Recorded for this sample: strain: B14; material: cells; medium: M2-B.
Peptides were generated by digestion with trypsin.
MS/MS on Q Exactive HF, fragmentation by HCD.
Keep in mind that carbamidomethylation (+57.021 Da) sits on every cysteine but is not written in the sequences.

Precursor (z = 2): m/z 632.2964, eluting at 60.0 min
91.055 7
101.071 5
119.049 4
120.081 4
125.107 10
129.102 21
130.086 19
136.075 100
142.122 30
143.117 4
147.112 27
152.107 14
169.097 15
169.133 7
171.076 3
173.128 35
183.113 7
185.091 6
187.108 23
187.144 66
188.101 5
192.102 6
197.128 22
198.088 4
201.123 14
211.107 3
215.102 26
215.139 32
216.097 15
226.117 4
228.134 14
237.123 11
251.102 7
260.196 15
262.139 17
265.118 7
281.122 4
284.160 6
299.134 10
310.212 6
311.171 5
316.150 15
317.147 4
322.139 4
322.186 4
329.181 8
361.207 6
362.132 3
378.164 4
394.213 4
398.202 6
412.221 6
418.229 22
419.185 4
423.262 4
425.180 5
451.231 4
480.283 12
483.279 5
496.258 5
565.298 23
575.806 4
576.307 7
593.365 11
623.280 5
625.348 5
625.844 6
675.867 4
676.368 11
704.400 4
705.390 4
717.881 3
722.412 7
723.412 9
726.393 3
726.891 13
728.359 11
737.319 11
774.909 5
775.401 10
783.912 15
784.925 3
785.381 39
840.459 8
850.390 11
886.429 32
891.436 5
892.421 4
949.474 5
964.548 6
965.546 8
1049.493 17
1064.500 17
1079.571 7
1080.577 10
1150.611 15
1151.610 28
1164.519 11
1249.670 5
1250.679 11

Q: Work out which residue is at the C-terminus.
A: Lysine, written K.

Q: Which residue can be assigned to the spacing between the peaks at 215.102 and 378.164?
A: The residue matching the gap of 163.062 is tyrosine (Y), residue mass 163.063.

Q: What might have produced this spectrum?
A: VDYTGYFGVDK (0.99)

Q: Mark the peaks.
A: 120.081 = Imm-F | 129.102 = y1-H2O+ | 130.086 = y1-NH3+ | 136.075 = Imm-Y | 147.112 = y1+ | 187.108 = a2+ | 215.102 = b2+ | 262.139 = y2+ | 322.139 = int YTG | 361.207 = y3+ | 378.164 = b3+ | 418.229 = y4+ | 425.180 = int GYFG | 565.298 = y5+ | 728.359 = y6+ | 785.381 = y7+ | 886.429 = y8+ | 1049.493 = y9+ | 1164.519 = y10+
Further peaks fit a co-eluting peptide: LTLNTTVADNKELGYIK/3 at m/z 631.68, with 215.139 = b2+ | 260.196 = y2+ | 423.262 = y3+ | 480.283 = y4+ | 593.365 = y5+ | 722.412 = y6+ | 964.548 = y8+ | 1079.571 = y9+ | 1150.611 = y10+ | 1249.670 = y11+